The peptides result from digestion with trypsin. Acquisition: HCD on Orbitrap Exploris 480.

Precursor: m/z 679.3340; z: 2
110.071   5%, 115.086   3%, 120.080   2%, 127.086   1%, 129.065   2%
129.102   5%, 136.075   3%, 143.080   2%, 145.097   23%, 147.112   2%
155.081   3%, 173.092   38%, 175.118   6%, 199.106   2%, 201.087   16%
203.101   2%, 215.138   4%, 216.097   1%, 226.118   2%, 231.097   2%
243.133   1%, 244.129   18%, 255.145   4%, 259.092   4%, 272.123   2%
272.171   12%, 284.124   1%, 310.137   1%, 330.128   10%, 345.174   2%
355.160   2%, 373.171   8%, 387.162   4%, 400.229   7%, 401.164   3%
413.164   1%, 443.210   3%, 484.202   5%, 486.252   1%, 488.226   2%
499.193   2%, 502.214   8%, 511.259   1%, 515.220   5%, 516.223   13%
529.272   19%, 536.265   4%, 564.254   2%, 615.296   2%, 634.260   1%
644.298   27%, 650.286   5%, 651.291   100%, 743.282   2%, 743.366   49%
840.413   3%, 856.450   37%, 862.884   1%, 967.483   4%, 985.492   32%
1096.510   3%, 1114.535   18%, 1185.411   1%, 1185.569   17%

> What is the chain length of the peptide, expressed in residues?
Peptide length = 12 residues.

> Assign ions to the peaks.
y1 = 175.118, y2 = 272.171, y3 = 400.229, y4 = 529.272, y5 = 644.298, y6 = 743.366, y7 = 856.450, y8 = 985.492, y9 = 1114.535, y10 = 1185.569, b2 = 173.092, b3 = 244.129, b4 = 373.171, b5 = 502.214, b6 = 615.296, y2-17 = 255.145, y4-18 = 511.259, y8-18 = 967.483, b2-18 = 155.081, b3-18 = 226.118, b4-18 = 355.160, b5-18 = 484.202, a2 = 145.097, a4 = 345.174, int AA-28 = 115.086, int AA = 143.080, int AE = 201.087, int EI-28 = 215.138, int EE-28 = 231.097, int EI = 243.133, int EE = 259.092, int AAE = 272.123, int AEE = 330.128, int AAEE = 401.164, int AEEI = 443.210

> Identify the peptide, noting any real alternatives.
{"TAAEEIVDEQPR": "confident, 99%"}

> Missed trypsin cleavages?
Count: 0.

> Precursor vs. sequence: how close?
Since the calculated m/z is 679.3333, the error works out to +1.0 ppm.

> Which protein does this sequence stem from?
IBB domain-containing protein (HID58_037269, A0ABQ8BKT5, Brassica napus), residues 609 to 620; it is shared, with other genes numbering 3.